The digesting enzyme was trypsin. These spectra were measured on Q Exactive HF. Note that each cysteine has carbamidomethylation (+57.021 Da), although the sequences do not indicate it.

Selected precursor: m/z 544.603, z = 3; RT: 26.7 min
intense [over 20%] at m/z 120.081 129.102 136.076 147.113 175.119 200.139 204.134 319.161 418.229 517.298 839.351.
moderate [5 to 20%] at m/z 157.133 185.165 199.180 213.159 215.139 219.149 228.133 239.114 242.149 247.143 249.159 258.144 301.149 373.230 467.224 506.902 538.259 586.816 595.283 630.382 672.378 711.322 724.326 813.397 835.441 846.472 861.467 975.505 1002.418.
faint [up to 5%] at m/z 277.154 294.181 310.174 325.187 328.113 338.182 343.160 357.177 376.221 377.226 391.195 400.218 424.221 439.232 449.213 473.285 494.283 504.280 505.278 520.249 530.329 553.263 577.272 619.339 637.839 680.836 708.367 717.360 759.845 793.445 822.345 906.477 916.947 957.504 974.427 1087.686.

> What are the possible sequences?
#1 HTVEAGEDYIVVDGK, secure, 99%

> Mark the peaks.
129.102 y1-H2O, 136.076 imm. Y, 147.113 y1, 185.165 IV-CO internal, 204.134 y2, 213.159 IV internal, 239.114 b2, 249.159 YI-CO internal, 277.154 YI internal, 301.149 y3-H2O, 319.161 y3, 338.182 b3, 357.177 VEAG internal, 376.221 YIV internal, 400.218 y4-H2O, 418.229 y4, 439.232 a4, 449.213 b4-H2O, 467.224 b4, 517.298 y5, 520.249 b5-H2O, 538.259 b5, 577.272 b6-H2O, 595.283 b6, 630.382 y6, 724.326 b7, 793.445 y7, 839.351 b8, 974.427 a9, 1002.418 b9